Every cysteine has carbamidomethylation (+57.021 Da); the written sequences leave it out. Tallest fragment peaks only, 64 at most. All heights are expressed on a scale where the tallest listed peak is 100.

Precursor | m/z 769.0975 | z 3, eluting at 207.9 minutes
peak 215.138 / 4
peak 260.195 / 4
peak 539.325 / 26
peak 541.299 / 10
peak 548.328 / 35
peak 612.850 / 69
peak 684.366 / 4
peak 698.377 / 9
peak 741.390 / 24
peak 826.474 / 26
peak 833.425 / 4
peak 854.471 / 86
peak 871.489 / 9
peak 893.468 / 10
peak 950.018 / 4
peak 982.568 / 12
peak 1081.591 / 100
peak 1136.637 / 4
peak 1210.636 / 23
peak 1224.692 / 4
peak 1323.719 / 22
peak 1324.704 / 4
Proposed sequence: RLGVEEGIKLEPSTFELFLK
Probability: 90%
Chemical formula: C107H173N25O31; Explained intensity: 93%; Bond coverage: 9 of 19; Source protein: Phosphoribosylaminoimidazole-succinocarboxamide synthase (purC, Q88NG9); Species: Pseudomonas putida; Measured neutral mass: 2304.271 Da
Peak identities: [(260.195, "y2"), (539.325, "b10-H2O(2+)"), (541.299, "y9(2+)"), (548.328, "b10(2+)"), (612.850, "b11(2+)"), (684.366, "b6"), (741.390, "b7"), (826.474, "a8"), (854.471, "b8"), (893.468, "b16(2+)"), (950.018, "b17(2+)"), (982.568, "b9"), (1081.591, "y9"), (1210.636, "y10"), (1224.692, "b11"), (1323.719, "y11")]

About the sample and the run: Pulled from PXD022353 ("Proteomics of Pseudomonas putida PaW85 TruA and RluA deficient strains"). Organism: Pseudomonas putida KT2440. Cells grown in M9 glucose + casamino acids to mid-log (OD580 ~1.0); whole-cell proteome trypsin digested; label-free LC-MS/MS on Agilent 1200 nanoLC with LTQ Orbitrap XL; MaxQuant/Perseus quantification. Recorded for this sample: strain: PaW85 (KT2440 isogenic); material: whole cells; genotype: rluA deletion; medium: M9 glucose + casamino acids; time: mid-log phase. The digesting enzyme was trypsin. Mass spectrometer: LTQ Orbitrap XL.